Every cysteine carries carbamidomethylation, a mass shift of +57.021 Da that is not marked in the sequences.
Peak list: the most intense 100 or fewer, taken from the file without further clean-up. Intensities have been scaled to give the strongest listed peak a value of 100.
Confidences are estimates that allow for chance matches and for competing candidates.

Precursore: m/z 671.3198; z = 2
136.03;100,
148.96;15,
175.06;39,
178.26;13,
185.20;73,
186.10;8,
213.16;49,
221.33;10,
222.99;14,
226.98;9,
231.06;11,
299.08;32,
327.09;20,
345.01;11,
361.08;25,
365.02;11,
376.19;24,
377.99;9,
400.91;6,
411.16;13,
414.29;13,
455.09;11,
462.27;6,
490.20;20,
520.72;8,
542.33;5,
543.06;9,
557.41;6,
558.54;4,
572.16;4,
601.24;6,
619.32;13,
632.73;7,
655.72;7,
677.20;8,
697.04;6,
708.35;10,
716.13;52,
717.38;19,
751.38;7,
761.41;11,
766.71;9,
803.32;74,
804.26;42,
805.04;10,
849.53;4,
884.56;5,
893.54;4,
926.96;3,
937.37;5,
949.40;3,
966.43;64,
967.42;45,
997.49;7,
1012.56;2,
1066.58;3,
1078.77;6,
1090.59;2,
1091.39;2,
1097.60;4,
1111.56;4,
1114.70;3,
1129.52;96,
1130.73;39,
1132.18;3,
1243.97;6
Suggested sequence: VLYYSPEEGER
Match confidence: 0.99
Chemical formula: C60H88N14O21; Error: +0.1 ppm; Explained intensity: 62%; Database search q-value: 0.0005; Protein match: Fibronectin (fn1a, B0S602); Position in protein: 1756-1766; Species: Danio rerio; Residues whose order the peaks leave open: V1-L2, G9-E10
Marked peaks: 136.03 Y immonium | 175.06 y1 | 185.20 a2 | 213.16 b2 | 361.08 y3 | 376.19 b3 | 490.20 y4 | 601.24 y5-H2O | 619.32 y5 | 716.13 y6 | 803.32 y7 | 804.26 y7 isotope | 949.40 y8-NH3 | 966.43 y8 | 967.42 y8 isotope | 1111.56 y9-H2O | 1129.52 y9

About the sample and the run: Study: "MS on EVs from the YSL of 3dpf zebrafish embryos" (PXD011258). In terms of species, the sample is from Danio rerio. Proteolytic enzyme: trypsin. Acquisition details: instrument LTQ Orbitrap, fragmentation HCD. Low-resolution MS/MS; allow 0.5 m/z on fragment masses.